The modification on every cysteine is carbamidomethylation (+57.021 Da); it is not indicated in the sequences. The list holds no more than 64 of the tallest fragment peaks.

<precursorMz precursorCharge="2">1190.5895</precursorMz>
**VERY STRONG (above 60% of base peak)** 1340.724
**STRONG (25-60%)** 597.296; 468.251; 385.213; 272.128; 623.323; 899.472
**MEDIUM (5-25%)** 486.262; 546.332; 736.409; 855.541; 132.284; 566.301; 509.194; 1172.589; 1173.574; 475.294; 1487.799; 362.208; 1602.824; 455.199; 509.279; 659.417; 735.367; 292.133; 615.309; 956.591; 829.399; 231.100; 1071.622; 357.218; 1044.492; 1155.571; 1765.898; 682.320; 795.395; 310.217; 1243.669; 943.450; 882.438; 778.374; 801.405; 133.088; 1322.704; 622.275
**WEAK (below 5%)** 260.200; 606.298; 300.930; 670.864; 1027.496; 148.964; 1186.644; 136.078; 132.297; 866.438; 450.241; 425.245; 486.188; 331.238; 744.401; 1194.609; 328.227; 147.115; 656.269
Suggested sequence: (carb)-DLLTEYDFPGDDTPVIAGSALK
Conf.: probable, 90%
Mods: carbamylation on the N-terminus
Chemical formula: C106H162N24O38
Bonds covered: 18 of 21
Observed mass: 2379.164 Da
Order taken from the database: D1-L2, P14-V15, G18-S19
Matched peaks: 147.115 y1 | 260.200 y2 | 331.238 y3 | 475.294 y5 | 546.332 y6 | 659.417 y7 | 855.541 y9 | 956.591 y10 | 1071.622 y11 | 1186.644 y12 | 1243.669 y13 | 1340.724 y14 | 670.864 y14²⁺ | 1487.799 y15 | 744.401 y15²⁺ | 1602.824 y16 | 1765.898 y17 | 272.128 b2 | 385.213 b3 | 486.262 b4 | 615.309 b5 | 778.374 b6 | 1322.704 y14-H2O | 468.251 b4-H2O | 597.296 b5-H2O | 357.218 a3 | 231.100 internal TE | 310.217 internal PVI | 328.227 internal LLT | 486.188 internal PGDDT | 509.194 internal TEYD | 136.078 immonium Y

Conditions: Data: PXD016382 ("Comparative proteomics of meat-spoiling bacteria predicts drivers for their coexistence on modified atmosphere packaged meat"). Experimental condition: material: bacterial cells; medium: meat simulation medium; time: exponential growth phase. The digestion used trypsin. Spectra from Q Exactive HF-X, fragmentation method HCD.